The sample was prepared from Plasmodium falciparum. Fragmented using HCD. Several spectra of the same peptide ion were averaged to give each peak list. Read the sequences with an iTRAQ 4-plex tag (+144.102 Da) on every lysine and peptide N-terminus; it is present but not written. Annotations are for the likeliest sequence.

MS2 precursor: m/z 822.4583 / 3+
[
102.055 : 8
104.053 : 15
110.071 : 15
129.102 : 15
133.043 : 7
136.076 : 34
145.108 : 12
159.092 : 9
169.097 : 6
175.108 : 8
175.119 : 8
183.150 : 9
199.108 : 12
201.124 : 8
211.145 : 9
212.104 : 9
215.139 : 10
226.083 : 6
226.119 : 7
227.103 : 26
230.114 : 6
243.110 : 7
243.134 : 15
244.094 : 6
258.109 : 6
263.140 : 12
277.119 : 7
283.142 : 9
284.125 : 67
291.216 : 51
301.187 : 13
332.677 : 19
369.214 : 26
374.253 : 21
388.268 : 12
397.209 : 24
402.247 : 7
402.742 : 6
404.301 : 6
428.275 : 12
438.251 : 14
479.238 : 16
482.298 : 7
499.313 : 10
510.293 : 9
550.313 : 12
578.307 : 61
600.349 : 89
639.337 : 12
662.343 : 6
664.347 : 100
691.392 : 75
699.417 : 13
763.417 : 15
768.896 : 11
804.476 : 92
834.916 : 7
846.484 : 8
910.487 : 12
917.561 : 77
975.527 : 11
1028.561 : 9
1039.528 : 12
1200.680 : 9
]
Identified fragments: 102.055 imm(E), 104.053 imm(M), 136.076 imm(Y), 145.108 intact tag, 183.150 internal LP-CO, 199.108 internal PE-CO, 211.145 internal LP, 215.139 internal IE-CO, 227.103 internal PE, 243.134 internal IE, 277.119 internal EF, 284.125 internal PEG, 291.216 y1, 332.677 y4++, 374.253 y2-CH4SO, 397.209 internal LPEG, 438.251 y2, 479.238 b3, 510.293 internal PEGLI, 550.313 a4, 578.307 b4, 600.349 y4-CH4SO, 639.337 internal PEGLIE, 664.347 y4, 691.392 b5, 699.417 y5-CH4SO, 763.417 y5, 804.476 b6, 846.484 y6-CH4SO, 910.487 y6, 917.561 b7, 975.527 y7-CH4SO, 1039.528 y7, 1200.680 b10
Match: NYGVILLPEGLIEFVPEM[Oxidation]K
How sure: 0.99
Monoisotopic mass: 2464.3531 Da
Cleavages seen: 12 of 18
Residues whose order the peaks leave open: N1-G3, P8-G10, P16-E17